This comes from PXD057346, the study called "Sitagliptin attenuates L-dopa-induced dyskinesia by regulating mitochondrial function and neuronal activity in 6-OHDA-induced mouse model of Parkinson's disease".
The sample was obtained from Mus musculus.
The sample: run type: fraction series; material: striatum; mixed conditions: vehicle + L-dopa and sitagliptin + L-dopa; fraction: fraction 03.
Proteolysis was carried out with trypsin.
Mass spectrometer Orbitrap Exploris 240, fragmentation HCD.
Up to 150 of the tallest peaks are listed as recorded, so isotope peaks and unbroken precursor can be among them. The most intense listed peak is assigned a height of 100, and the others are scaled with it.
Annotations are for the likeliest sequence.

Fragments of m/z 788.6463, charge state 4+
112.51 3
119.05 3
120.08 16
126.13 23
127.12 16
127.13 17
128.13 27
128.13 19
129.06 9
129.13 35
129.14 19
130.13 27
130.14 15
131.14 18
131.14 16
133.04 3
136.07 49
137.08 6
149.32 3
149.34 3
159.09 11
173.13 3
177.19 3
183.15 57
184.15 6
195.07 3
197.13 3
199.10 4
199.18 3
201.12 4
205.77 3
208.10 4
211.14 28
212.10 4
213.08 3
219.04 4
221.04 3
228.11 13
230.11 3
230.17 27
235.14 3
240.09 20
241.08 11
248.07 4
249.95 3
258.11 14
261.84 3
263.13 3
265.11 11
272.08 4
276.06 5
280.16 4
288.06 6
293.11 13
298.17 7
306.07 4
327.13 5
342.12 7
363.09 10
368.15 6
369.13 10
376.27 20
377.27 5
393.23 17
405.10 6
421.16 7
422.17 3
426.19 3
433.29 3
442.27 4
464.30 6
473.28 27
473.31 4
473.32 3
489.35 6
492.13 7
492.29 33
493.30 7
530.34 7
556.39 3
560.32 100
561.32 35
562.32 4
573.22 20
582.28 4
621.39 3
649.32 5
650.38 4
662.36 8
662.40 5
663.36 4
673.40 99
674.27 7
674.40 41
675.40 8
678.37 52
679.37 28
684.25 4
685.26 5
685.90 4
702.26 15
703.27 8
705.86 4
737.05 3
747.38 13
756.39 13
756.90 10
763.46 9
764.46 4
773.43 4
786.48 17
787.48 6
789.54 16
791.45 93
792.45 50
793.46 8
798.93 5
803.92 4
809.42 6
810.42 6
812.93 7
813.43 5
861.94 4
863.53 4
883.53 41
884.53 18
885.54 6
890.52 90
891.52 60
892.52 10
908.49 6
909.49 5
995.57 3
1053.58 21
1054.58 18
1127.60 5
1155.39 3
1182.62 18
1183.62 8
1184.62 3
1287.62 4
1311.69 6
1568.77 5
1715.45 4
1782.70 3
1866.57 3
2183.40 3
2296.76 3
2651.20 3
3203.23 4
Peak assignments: 376.27 (y_1 +K[TMT6plex]) | 473.28 (y_2 +N[Ammonia-loss]) | 560.32 (y_3 +S) | 673.40 (y_4 +L) | 786.48 (y_5 +I) | 883.53 (y_6 +P) | 442.27 (y_6²⁺) | 1127.60 (y_8 +DE) | 1287.62 (y_9 +C[Carbamidomethyl]) | 393.23 (b_1 +[TMT6plex]-Y) | 492.29 (b_2 +V) | 678.37 (b_3 +W) | 791.45 (b_4 +L) | 890.52 (b_5 +V) | 1053.58 (b_6 +Y) | 1182.62 (b_7 +E) | 464.30 (a_2) | 650.38 (a_3) | 763.46 (a_4) | 173.13 (internal LS-CO) | 183.15 (internal PL-CO) | 201.12 (internal LS) | 211.14 (internal PL) | 230.11 (internal EQ-CO) | 235.14 (internal VY-CO) | 240.09 (internal EQ-H2O) | 248.07 (internal SC[Carbamidomethyl]) | 258.11 (internal EQ) | 263.13 (internal VY) | 265.11 (internal YE-CO) | 276.06 (internal C[Carbamidomethyl]D) | 280.16 (internal PLS-H2O) | 293.11 (internal YE) | 298.17 (internal PLS) | 342.12 (internal DEP) | 363.09 (internal SC[Carbamidomethyl]D) | 405.10 (internal C[Carbamidomethyl]DE) | 421.16 (internal YEQ) | 492.13 (internal SC[Carbamidomethyl]DE) | 573.22 (internal PLSC[Carbamidomethyl]D) | 702.26 (internal PLSC[Carbamidomethyl]DE) | 133.04 (immonium C(cam)) | 136.07 (immonium Y) | 159.09 (immonium W) | 230.17 (cleaved tag) | 126.13 (reporter ion) | 127.12 (reporter ion) | 127.13 (reporter ion) | 128.13 (reporter ion) | 128.13 (reporter ion) | 129.13 (reporter ion) | 129.14 (reporter ion) | 130.13 (reporter ion) | 130.14 (reporter ion) | 131.14 (reporter ion) | 131.14 (reporter ion) | 137.08 (immonium Y 13C) | 184.15 (internal PL-CO 13C) | 377.27 (y_1 13C) | 422.17 (internal YEQ 13C) | 493.30 (b_2 13C) | 561.32 (y_3 13C) | 562.32 (y_3 13C2) | 674.40 (y_4 13C) | 675.40 (y_4 13C2) | 679.37 (b_3 13C) | 703.27 (internal PLSC[Carbamidomethyl]DE 13C) | 764.46 (a_4 13C) | 787.48 (y_5 13C) | 792.45 (b_4 13C) | 793.46 (b_4 13C2) | 884.53 (y_6 13C) | 885.54 (y_6 13C2) | 891.52 (b_5 13C) | 892.52 (b_5 13C2) | 1054.58 (b_6 13C) | 1183.62 (b_7 13C) | 1184.62 (b_7 13C2)
Possible identities:
1. [TMT6plex]-YVWLVYEQEQPLSC[Carbamidomethyl]DEPILSN[Ammonia-loss]K[TMT6plex], probability 75%
2. anything else, probability 25%
Measured neutral mass: 3150.556 Da